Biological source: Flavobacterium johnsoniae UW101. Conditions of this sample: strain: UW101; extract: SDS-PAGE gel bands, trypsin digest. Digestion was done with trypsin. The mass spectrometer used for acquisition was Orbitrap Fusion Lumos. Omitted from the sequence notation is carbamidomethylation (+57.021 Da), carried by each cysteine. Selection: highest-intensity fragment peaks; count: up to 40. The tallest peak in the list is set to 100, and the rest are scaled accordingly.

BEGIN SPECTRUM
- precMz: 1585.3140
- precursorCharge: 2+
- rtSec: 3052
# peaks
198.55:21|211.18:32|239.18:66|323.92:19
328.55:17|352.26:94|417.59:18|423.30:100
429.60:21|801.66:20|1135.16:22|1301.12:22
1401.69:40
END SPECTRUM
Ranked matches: {"[Delta:H(2)C(2)]-VLIALPACPSAAGSGYLTPTEGINAMHYLR": "40%"}
Measured neutral mass: 3168.613 Da
Peak assignments: 211.18 -> a2+; 239.18 -> b2+; 352.26 -> b3+; 423.30 -> b4+; 1401.69 -> y12+